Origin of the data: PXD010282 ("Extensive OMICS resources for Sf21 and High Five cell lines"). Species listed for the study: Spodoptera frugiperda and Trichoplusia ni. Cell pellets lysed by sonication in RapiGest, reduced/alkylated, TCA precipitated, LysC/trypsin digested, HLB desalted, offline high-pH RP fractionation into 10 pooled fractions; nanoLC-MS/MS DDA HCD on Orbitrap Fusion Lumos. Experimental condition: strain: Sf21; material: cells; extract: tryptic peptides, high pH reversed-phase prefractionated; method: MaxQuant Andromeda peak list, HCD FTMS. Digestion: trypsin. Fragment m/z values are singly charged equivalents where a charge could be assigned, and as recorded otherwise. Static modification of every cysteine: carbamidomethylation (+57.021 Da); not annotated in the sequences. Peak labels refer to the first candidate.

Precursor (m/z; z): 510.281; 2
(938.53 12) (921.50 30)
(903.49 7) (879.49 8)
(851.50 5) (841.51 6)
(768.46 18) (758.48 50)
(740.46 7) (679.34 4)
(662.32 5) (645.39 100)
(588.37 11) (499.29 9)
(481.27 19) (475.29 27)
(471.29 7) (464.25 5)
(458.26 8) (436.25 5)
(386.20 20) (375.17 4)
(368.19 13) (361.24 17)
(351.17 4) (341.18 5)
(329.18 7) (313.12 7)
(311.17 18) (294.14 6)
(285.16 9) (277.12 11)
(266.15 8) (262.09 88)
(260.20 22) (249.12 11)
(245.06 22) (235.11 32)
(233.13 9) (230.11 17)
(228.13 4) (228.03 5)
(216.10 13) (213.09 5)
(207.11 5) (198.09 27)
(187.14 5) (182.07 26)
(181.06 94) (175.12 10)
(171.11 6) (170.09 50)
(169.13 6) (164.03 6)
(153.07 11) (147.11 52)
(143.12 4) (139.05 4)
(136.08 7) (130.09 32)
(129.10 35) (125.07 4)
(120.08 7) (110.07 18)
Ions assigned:
  147.11 y1 +K
  260.20 y2 +L
  361.24 y3 +T
  475.29 y4 +N
  588.37 y5 +I
  645.39 y6 +G
  758.48 y7 +L
  262.09 b2 +NM(ox)
  375.17 b3 +L
  129.10 y1-H2O
  130.09 y1-NH3
  458.26 y4-NH3
  740.46 y7-H2O
  841.51 y8-CH4SO
  198.09 b2-CH4SO
  245.06 b2-NH3
  311.17 b3-CH4SO
  368.19 b4-CH4SO
  481.27 b5-CH4SO
  285.16 int GIN
  329.18 int INT
  386.20 int GINT
Best hit: NM(ox)LGINTLK [0.99]
Mods: oxidation on M2
Theoretical neutral mass: 1018.5481 Da
Share of listed intensity explained: 53%
Bond coverage: 7 of 8
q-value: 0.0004
From protein: SFRICE_000263 (SFRICE_000263, A0A2H1W784)
Position in protein: 831-839
Taxon: Spodoptera frugiperda
Measured neutral mass: 1018.547 Da
Residues whose order the peaks leave open: N1-M2